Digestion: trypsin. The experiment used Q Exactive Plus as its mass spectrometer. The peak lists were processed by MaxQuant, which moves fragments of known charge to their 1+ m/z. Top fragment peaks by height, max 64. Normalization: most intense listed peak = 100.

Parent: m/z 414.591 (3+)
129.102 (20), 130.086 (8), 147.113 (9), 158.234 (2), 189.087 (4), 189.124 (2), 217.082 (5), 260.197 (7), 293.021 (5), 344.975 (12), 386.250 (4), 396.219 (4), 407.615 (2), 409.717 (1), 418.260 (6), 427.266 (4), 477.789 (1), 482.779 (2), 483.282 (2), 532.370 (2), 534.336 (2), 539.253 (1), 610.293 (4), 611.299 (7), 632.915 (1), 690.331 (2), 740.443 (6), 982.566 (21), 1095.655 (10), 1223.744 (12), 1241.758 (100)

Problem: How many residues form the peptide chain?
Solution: The peptide is 10 residues long.

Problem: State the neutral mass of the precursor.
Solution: By the relation M = (m/z − 1.00728) × 3, M is 1240.751 Da.

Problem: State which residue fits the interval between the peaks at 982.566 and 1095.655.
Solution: A difference of 113.089 is observed; it matches leucine or isoleucine (L/I), residue mass 113.084.

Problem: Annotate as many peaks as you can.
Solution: y1+ at 147.113 | y2+ at 260.197 | b3+ at 386.250 | b6+ at 740.443 | b7++ at 427.266 | b8+ at 982.566 | b9+ at 1095.655 | y1-H2O+ at 129.102 | y1-NH3+ at 130.086 | b7-H2O++ at 418.260 | b8-H2O++ at 482.779 | parent+ at 1241.758 | b8-H2O++ M+1 at 483.282

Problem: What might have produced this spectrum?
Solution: RTKPEKLELK
ID confidence: almost certain, 99%

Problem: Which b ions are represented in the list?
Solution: b3, b6, b7, b8 and b9.

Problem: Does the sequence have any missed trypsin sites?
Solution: The enzyme failed to cut after R1 and K6, giving a count of 2.

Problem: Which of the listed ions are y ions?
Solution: y1 and y2.

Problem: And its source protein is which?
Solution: Large ribosomal subunit protein bL33 (rpmG, P0A7P1), residues 28 to 37.